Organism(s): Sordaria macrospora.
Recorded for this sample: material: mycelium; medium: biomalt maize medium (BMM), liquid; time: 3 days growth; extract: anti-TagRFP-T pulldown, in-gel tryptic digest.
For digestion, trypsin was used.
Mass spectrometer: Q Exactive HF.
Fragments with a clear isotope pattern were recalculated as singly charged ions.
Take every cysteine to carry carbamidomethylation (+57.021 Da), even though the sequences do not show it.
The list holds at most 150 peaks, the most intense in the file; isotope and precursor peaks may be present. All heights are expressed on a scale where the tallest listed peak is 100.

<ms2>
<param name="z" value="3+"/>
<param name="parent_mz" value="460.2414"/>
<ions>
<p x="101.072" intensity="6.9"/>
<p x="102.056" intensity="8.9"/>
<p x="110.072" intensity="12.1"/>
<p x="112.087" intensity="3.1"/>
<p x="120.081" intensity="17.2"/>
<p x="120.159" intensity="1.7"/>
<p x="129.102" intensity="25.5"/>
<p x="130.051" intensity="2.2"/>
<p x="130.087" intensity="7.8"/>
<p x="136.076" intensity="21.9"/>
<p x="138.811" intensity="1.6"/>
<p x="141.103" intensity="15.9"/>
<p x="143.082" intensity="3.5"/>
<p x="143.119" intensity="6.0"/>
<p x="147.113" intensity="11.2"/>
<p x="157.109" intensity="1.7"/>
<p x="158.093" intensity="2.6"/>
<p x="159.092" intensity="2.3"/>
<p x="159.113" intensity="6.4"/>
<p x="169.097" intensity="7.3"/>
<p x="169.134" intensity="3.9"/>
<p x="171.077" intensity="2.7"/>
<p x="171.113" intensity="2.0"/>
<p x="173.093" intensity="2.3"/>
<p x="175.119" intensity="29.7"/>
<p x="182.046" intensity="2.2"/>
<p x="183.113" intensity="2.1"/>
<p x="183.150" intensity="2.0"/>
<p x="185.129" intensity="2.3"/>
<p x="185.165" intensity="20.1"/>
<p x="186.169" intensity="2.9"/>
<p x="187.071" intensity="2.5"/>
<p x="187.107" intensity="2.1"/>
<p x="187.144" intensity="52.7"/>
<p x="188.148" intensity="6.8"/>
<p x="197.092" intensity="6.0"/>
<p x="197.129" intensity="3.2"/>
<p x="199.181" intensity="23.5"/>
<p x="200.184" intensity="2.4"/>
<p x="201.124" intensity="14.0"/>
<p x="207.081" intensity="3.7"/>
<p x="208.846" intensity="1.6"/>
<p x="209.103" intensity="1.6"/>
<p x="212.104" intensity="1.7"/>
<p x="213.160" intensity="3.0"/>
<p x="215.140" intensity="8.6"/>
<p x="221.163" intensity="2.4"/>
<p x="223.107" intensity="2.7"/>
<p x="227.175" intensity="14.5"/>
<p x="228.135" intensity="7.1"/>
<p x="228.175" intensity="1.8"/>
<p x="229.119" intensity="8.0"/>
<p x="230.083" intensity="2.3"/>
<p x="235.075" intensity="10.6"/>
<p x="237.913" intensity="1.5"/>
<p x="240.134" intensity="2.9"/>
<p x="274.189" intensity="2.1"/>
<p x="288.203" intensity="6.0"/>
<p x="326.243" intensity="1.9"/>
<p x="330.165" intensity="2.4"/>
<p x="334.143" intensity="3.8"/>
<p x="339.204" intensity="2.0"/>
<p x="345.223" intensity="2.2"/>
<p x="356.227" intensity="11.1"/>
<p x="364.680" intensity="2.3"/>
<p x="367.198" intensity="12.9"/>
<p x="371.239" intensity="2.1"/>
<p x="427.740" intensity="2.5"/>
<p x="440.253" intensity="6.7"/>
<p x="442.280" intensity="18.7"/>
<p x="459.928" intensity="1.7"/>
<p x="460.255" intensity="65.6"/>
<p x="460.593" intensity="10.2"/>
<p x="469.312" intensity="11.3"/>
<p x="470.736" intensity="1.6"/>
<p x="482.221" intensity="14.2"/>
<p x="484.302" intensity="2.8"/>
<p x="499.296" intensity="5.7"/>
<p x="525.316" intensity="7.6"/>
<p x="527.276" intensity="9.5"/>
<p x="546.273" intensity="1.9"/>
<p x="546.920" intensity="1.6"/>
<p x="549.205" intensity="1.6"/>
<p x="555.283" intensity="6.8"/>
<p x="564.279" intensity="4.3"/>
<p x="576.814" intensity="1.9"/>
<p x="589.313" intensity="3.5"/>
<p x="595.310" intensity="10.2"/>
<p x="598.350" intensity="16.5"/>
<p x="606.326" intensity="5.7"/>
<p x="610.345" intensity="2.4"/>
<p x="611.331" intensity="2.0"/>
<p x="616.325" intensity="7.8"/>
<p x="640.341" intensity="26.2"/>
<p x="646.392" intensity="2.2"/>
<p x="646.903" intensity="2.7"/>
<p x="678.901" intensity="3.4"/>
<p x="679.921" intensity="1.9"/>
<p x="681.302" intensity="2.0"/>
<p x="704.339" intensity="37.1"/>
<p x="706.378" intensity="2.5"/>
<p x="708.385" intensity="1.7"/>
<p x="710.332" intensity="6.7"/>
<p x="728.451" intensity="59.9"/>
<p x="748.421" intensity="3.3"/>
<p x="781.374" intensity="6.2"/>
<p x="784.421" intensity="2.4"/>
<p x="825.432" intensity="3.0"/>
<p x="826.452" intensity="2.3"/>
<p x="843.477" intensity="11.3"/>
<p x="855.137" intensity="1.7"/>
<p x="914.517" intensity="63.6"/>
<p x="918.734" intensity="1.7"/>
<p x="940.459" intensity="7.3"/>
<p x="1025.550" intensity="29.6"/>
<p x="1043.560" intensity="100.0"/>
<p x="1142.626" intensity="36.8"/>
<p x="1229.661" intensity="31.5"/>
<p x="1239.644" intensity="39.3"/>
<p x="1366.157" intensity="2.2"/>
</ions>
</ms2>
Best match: KQVIEADLDGYK [fairly confident]
Formula: C61H99N15O21
Theoretical neutral mass: 1377.7140 Da
Error: -8.4 ppm
Backbone bonds with an ion: 8 of 11
Source protein: V-type proton ATPase subunit H (SMACR_04272, A0A8S9A232)
Precursor neutral mass: 1377.702 Da
Order not shown by the fragments: K1-V3, G10-Y11
Ion assignments: 101.072 = immonium Q; 102.056 = immonium E; 120.081 = b2-H2O(2+); 129.102 = y1-H2O; 130.087 = y1-NH3; 136.076 = immonium Y; 147.113 = y1; 240.134 = b2-NH3; 339.204 = b3-NH3; 356.227 = b3; 367.198 = y3; 440.253 = b8-H2O(2+); 469.312 = b4; 482.221 = y4; 595.310 = y5; 598.350 = b5; 710.332 = y6; 781.374 = y7; 784.421 = b7